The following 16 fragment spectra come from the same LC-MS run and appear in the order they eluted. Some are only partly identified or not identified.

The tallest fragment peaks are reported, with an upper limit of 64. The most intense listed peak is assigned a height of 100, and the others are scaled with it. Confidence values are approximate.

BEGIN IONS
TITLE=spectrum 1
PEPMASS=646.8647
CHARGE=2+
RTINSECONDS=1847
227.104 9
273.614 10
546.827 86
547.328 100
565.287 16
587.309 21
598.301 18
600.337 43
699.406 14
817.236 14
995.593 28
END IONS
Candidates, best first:
1. EAPPAKVPEVQK [0.90]
Molecular formula: C58H97N15O18
Cleavages seen: 4 of 11
Protein: Titin (Ttn, A2ASS6)
Organism: Mus musculus
Measured neutral mass: 1291.715 Da
Interpreted peaks: 547.328 y10++ 13C | 546.827 y10++ | 600.337 y5 | 995.593 y9 | 565.287 b11-NH3++ | 699.406 y6 | 227.104 int. PE

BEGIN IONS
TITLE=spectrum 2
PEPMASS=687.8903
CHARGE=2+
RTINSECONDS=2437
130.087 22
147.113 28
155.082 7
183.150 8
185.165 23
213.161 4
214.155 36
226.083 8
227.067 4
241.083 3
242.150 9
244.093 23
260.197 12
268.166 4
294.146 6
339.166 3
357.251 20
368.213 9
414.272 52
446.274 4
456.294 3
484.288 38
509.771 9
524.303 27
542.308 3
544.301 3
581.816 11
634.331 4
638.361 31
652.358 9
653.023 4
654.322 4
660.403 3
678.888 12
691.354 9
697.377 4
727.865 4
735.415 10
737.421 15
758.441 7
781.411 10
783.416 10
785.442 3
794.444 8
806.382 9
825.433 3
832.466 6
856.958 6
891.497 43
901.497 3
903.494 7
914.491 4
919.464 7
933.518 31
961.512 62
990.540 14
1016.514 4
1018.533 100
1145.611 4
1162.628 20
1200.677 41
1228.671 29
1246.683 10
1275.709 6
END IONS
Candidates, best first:
1. VLDRPGPPEGPLK [0.99]
Molecular formula: C62H103N17O18
Cleavages seen: 12 of 12
Protein: Titin (Ttn, A2ASS6)
Organism: Mus musculus
Measured neutral mass: 1373.766 Da
Interpreted peaks: 1018.533 b10 | 961.512 b9 | 414.272 y4 | 891.497 y9 | 1200.677 a12 | 484.288 b4 | 933.518 a9 | 638.361 b6 | 1228.671 b12 | 147.113 y1 | 524.303 y10++ | 185.165 a2 | 130.087 y1-NH3 | 357.251 y3 | 1162.628 y11 | 737.421 y7 | 990.540 a10 | 678.888 prec-H2O++ | 260.197 y2 | 581.816 y11++ | 735.415 b7 | 509.771 b10++ | 368.213 b7++ | 794.444 y8 | 155.082 int. PG | 832.466 b8 | 1275.709 y12 | 213.161 b2 | 268.166 int. GPL | 456.294 a4

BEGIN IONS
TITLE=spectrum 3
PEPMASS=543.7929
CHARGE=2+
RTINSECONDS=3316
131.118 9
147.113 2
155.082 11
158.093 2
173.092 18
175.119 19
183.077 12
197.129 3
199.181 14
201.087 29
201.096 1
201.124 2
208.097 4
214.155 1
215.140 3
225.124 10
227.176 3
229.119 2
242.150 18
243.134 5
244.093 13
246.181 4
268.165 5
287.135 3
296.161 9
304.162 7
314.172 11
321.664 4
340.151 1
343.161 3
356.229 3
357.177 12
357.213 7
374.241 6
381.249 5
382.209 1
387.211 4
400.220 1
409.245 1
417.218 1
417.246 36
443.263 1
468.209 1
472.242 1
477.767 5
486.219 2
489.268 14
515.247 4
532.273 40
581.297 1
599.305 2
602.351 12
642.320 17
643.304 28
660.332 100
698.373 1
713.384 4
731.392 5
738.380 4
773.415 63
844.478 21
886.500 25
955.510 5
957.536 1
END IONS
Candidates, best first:
1. EALIQDLER [0.99]
Molecular formula: C46H79N13O17
Cleavages seen: 8 of 8
Protein: Myotilin (Myot, Q9JIF9)
Organism: Mus musculus
Measured neutral mass: 1085.571 Da
Interpreted peaks: 660.332 y5 | 773.415 y6 | 532.273 y4 | 417.246 y3 | 201.087 b2 | 643.304 y5-NH3 | 886.500 y7 | 175.119 y1 | 242.150 int. IQ | 173.092 a2 | 642.320 y5-H2O | 199.181 int. LI-CO | 244.093 int. QD | 183.077 b2-H2O | 357.177 int. IQD | 314.172 b3 | 225.124 int. LE-H2O | 296.161 b3-H2O | 304.162 y2 | 243.134 int. LE | 387.211 y6++ | 515.247 y4-NH3 | 321.664 y5-H2O++ | 215.140 int. LE-CO | 287.135 y2-NH3 | 227.176 int. LI | 229.119 int. DL | 486.219 int. QDLE | 158.093 y1-NH3 | 201.124 int. DL-CO | 214.155 int. IQ-CO | 957.536 y8 | 409.245 b4-H2O | 400.220 y3-NH3

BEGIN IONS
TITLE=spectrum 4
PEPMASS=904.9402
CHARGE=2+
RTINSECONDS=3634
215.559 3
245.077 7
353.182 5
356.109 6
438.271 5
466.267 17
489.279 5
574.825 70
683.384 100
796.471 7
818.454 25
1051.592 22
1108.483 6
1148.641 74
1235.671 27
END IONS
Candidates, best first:
1. EEDEASPPSALPPGLGSR [0.90]
Molecular formula: C76H121N21O30
Cleavages seen: 6 of 17
Protein: MyBP-C slow (Mybpc1, G0YZM8)
Organism: Mus musculus
Measured neutral mass: 1807.866 Da
Interpreted peaks: 683.384 y7 | 1148.641 y12 | 574.825 y12++ | 1235.671 y13 | 1051.592 y11 | 466.267 int. PPSAL | 796.471 y8 | 245.077 int. ED | 356.109 b3-H2O | 1108.483 b11-H2O | 353.182 int. ASPP | 489.279 y5

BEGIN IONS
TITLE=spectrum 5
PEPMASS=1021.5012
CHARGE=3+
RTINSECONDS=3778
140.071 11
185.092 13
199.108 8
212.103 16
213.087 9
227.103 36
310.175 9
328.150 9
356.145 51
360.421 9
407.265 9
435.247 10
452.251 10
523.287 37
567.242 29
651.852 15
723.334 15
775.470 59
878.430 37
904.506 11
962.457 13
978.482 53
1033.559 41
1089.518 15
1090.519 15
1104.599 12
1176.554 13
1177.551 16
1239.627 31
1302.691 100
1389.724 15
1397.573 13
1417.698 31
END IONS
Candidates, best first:
1. QTPEEPPKEAPPEDQSPTAEEPTGIFLK [0.90]
Molecular formula: C135H208N32O49
Cleavages seen: 9 of 27
Protein: Myosin-binding protein C, fast-type (Mybpc2, Q5XKE0)
Organism: Mus musculus
Measured neutral mass: 3061.482 Da
Interpreted peaks: 1302.691 y12 | 775.470 y7 | 978.482 y18++ | 356.145 int. PEE | 1033.559 y9 | 523.287 int. PPKEA | 227.103 int. PE | 1239.627 y23++ | 567.242 b5-H2O | 212.103 b2-H2O | 1090.519 b10-NH3 | 651.852 y12++ | 1389.724 y13 | 1089.518 b10-H2O | 185.092 int. SP | 1104.599 y10 | 904.506 y8 | 452.251 int. EPPK | 328.150 int. TPE | 407.265 y3 | 213.087 b2-NH3 | 199.108 int. TP

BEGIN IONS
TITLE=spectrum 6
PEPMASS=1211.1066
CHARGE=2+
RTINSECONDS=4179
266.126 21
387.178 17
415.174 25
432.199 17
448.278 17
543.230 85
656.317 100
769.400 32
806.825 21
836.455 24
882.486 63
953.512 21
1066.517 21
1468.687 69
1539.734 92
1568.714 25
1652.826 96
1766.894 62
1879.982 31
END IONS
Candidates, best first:
1. GGYHQLIIASVTDDDATVYQVR [0.90]
Molecular formula: C106H165N29O36
Cleavages seen: 8 of 21
Protein: Titin (Ttn, A2ASS6)
Organism: Mus musculus
Measured neutral mass: 2420.199 Da
Interpreted peaks: 656.317 b6 | 1652.826 y15 | 1539.734 y14 | 543.230 b5 | 1468.687 y13 | 882.486 b8 | 769.400 b7 | 415.174 b4 | 1568.714 b15-NH3 | 836.455 y7 | 953.512 b9 | 1066.517 y9 | 266.126 int. HQ | 387.178 a4

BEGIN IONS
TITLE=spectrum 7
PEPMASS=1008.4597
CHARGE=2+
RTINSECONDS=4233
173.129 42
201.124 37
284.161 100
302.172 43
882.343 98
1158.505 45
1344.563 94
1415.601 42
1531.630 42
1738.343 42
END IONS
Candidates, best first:
1. SLTIADAGEYLC[Carbamidomethyl]TC[Carbamidomethyl]GQEK [0.90]
Molecular formula: C83H134N22O32S2
Cleavages seen: 6 of 17
Protein: Obscurin (Obscn, A2AAJ9)
Organism: Mus musculus
Measured neutral mass: 2014.905 Da
Interpreted peaks: 284.161 b3-H2O | 882.343 y7 | 1344.563 y11 | 1158.505 y9 | 302.172 b3 | 1415.601 y12 | 173.129 a2 | 201.124 b2

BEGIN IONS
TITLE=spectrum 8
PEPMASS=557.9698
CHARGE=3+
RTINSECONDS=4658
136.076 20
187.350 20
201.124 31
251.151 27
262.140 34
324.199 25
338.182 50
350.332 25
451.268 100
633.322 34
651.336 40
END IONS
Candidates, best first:
1. SLHLIQESLEFIDK [0.90]
Molecular formula: C76H122N18O24
Cleavages seen: 5 of 13
Protein: Dystrophin (Dmd, P11531)
Organism: Mus musculus
Measured neutral mass: 1670.888 Da
Interpreted peaks: 451.268 b4 | 338.182 b3 | 651.336 y5 | 262.140 y2 | 633.322 y5-H2O | 201.124 b2 | 251.151 int. LH

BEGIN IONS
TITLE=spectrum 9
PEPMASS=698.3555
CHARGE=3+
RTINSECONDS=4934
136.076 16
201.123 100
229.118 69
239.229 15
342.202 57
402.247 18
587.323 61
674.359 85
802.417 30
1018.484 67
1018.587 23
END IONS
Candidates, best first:
1. DLLVTGAYEITDQSGGAGGLR [0.90]
Molecular formula: C89H145N25O33
Cleavages seen: 7 of 20
Measured neutral mass: 2092.045 Da
Interpreted peaks: 201.123 a2 | 674.359 y8 | 229.118 b2 | 1018.484 y11 | 587.323 y7 | 342.202 b3 | 802.417 y9 | 402.247 y4 | 136.076 Imm-Y

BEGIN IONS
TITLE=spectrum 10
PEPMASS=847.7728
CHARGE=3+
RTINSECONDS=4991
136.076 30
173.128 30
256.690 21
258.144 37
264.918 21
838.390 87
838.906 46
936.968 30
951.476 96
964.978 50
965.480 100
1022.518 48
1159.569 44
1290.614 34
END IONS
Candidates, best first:
1. VASIEIGPVSGQIMHAIGEEGGYVK [0.90]
Molecular formula: C112H181N29O36S
Cleavages seen: 7 of 24
Protein: Titin (Ttn, A2ASS6)
Organism: Mus musculus
Measured neutral mass: 2540.297 Da
Interpreted peaks: 965.480 y19++ 13C | 951.476 y9 | 838.390 y8 | 964.978 y19++ | 1022.518 y10 | 1159.569 y11 | 258.144 b3 | 1290.614 y12 | 136.076 Imm-Y | 936.968 b19-NH3++

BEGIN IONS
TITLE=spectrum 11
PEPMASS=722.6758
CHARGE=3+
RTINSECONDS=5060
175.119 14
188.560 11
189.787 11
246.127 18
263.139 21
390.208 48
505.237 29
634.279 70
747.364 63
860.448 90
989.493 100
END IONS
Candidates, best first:
1. ASDGFC[Carbamidomethyl]IAQNIELIEDSQR [0.90]
Molecular formula: C90H144N26O34S
Cleavages seen: 7 of 18
Measured neutral mass: 2165.006 Da
Interpreted peaks: 989.493 y8 | 860.448 y7 | 634.279 y5 | 747.364 y6 | 390.208 y3 | 505.237 y4 | 175.119 y1

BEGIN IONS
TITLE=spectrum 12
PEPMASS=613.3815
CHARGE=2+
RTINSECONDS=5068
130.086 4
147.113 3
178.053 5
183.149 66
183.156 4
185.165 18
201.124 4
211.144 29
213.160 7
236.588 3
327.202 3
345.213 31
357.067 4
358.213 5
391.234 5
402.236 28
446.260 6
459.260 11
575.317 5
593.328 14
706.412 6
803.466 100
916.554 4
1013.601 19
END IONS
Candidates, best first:
1. VLPLPIFTPTK [0.99]
Molecular formula: C61H100N12O14
Cleavages seen: 8 of 10
Measured neutral mass: 1224.748 Da
Interpreted peaks: 803.466 y7 | 183.149 int. LP-CO | 345.213 y3 | 211.144 int. LP | 402.236 y7++ | 1013.601 y9 | 185.165 a2 | 593.328 y5 | 459.260 int. PIFT | 213.160 b2 | 706.412 y6 | 446.260 y4 | 575.317 y5-H2O | 358.213 int. PIF | 916.554 y8 | 130.086 y1-NH3 | 327.202 y3-H2O | 147.113 y1

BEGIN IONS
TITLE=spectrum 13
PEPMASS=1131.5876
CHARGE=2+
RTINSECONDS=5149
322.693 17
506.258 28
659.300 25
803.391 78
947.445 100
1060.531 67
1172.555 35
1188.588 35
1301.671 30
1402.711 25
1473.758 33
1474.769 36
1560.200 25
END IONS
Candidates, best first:
1. ISFVDNIATLQLGSPEASQSGK [0.90]
Molecular formula: C98H160N26O35
Cleavages seen: 8 of 21
Protein: Titin (Ttn, A2ASS6)
Organism: Mus musculus
Measured neutral mass: 2261.161 Da
Interpreted peaks: 947.445 y10 | 803.391 y8 | 1060.531 y11 | 1474.769 y15 13C | 1188.588 y12 | 1473.758 y15 | 1301.671 y13 | 506.258 y5 | 659.300 b6-NH3 | 1402.711 y14

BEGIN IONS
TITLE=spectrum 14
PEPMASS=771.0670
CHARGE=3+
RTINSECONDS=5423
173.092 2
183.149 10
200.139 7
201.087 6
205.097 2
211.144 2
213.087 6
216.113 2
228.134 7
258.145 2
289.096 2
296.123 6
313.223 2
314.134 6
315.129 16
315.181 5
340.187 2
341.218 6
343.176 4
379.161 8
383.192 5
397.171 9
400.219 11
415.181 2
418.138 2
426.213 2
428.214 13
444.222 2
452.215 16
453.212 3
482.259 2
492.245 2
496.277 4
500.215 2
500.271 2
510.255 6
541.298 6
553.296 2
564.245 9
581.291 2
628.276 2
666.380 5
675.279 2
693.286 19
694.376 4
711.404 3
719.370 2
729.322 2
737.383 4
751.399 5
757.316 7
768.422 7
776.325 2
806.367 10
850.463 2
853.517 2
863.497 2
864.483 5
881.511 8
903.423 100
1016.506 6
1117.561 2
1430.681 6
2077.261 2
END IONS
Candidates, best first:
1. AENIIGLGLPDTTIPIEC[Carbamidomethyl]QEK [0.99]
Molecular formula: C100H167N25O35S
Cleavages seen: 13 of 20
Protein: Titin (Ttn, A2ASS6)
Organism: Mus musculus
Measured neutral mass: 2310.179 Da
Interpreted peaks: 903.423 y7 | 693.286 y5 | 452.215 y7++ | 315.129 b3 | 428.214 b4 | 400.219 a4 | 806.367 y6 | 183.149 int. LP-CO | 564.245 y4 | 881.511 b9 | 228.134 int. NI | 768.422 b8 | 200.139 int. NI-CO | 757.316 int. PIEC[Carbamidomethyl]QE | 213.087 int. PD | 1430.681 y12 | 1016.506 y8 | 341.218 int. NII | 314.134 int. PDT | 296.123 int. PDT-H2O | 541.298 b5 | 201.087 b2 | 751.399 b8-NH3 | 383.192 int. GLPD | 864.483 b9-NH3 | 694.376 b7-NH3 | 711.404 b7 | 340.187 int. PIE | 418.138 int. EC[Carbamidomethyl]Q | 173.092 a2 | 211.144 int. LP | 628.276 int. PIEC[Carbamidomethyl]Q | 863.497 b9-H2O | 675.279 y5-H2O | 289.096 int. C[Carbamidomethyl]Q | 581.291 b6-NH3 | 853.517 a9 | 415.181 int. PDTT | 258.145 y2-H2O | 500.215 int. PIEC[Carbamidomethyl] | 1117.561 y9

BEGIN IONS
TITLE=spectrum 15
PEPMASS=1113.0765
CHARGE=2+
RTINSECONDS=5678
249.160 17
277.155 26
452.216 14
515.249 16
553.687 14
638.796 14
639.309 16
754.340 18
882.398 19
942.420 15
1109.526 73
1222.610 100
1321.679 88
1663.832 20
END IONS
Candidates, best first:
1. IYLTADNLVLNLQDESFTR [0.90]
Molecular formula: C99H157N25O33
Cleavages seen: 8 of 18
Protein: Prohibitin-2 (Phb2, O35129)
Organism: Mus musculus
Measured neutral mass: 2224.138 Da
Interpreted peaks: 1222.610 y10 | 1321.679 y11 | 1109.526 y9 | 277.155 b2 | 1663.832 y14 | 882.398 y7 | 754.340 y6 | 249.160 a2 | 639.309 y5

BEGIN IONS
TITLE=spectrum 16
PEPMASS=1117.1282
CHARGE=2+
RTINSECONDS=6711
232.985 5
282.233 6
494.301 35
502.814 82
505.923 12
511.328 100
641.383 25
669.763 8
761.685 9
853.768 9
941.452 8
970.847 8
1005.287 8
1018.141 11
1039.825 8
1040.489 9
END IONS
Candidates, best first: not identified
Measured neutral mass: 2232.242 Da

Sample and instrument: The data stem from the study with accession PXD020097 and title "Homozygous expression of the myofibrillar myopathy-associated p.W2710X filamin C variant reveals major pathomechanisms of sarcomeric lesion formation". The sample was prepared from Mus musculus. Proteins were subjected to digestion with trypsin. The measurements were made on Q Exactive.